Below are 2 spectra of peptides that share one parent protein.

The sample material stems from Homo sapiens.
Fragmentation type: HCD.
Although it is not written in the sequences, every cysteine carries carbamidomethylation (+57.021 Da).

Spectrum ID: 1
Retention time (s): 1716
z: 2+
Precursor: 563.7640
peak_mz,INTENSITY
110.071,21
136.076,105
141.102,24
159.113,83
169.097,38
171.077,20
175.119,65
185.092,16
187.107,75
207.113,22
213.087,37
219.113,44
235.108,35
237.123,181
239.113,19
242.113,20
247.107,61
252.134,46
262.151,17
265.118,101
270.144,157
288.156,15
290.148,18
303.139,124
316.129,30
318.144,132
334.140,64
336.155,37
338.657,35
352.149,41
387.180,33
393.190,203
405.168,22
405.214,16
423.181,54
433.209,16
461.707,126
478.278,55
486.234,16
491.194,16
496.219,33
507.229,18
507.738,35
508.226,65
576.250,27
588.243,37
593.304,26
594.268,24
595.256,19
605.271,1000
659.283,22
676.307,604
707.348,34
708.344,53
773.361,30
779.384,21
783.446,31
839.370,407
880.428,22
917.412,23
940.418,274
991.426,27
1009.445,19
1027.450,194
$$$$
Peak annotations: 175.119 = y1; 262.151 = y2; 393.190 = y3; 605.271 = y5; 303.139 = y5^2; 676.307 = y6; 338.657 = y6^2; 839.370 = y7; 940.418 = y8; 1027.450 = y9; 187.107 = b2; 288.156 = b3; 491.194 = y4-NH3; 588.243 = y5-NH3; 659.283 = y6-NH3; 461.707 = y8-H2O^2; 1009.445 = y9-H2O; 169.097 = b2-H2O; 270.144 = b3-H2O; 433.209 = b4-H2O; 159.113 = a2; 185.092 = internal PD-CO; 207.113 = internal YA-CO; 213.087 = internal PD; 235.108 = internal YA; 237.123 = internal TY-CO; 247.107 = internal TY-H2O; 265.118 = internal TY; 318.144 = internal TYA-H2O; 334.140 = internal STY-H2O; 336.155 = internal TYA; 352.149 = internal STY; 136.076 = immonium Y
Proposed peptides: {"VSTYAPDMSR": "99%"}

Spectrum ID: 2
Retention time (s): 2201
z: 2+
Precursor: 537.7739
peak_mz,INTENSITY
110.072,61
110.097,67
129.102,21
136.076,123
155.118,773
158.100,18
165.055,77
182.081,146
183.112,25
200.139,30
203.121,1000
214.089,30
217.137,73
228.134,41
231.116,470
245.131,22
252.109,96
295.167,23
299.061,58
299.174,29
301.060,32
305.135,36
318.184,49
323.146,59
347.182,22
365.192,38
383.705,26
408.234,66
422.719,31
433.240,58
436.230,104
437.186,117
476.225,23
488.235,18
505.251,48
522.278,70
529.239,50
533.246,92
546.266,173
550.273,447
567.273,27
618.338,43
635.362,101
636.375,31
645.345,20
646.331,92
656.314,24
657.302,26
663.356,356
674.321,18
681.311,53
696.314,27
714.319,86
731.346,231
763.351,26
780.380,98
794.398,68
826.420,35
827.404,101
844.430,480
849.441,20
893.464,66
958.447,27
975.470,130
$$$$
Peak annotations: 182.081 = y1; 295.167 = y2; 546.266 = y4; 674.321 = y5; 731.346 = y6; 844.430 = y7; 422.719 = y7^2; 975.470 = y8; 488.235 = y8^2; 231.116 = b2; 780.380 = b7; 893.464 = b8; 529.239 = y4-NH3; 657.302 = y5-NH3; 714.319 = y6-NH3; 827.404 = y7-NH3; 958.447 = y8-NH3; 763.351 = b7-NH3; 203.121 = a2; 200.139 = internal NL-CO; 217.137 = internal ML-CO; 228.134 = internal NL; 245.131 = internal ML; 252.109 = internal HN; 323.146 = internal GQH; 365.192 = internal HNL; 436.230 = internal LGQH; 437.186 = internal GQHN; 110.072 = immonium H; 136.076 = immonium Y
Proposed peptides: {"VMLGQHNLY": "99%"}

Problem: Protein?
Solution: Chymotrypsin-like elastase family member 2B (CELA2B, P08218).

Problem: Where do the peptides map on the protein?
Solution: VSTYAPDMSR (19-28), VMLGQHNLY (83-91).

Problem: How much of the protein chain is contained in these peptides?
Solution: The sequence coverage is 19 of 269 residues, equal to 7%.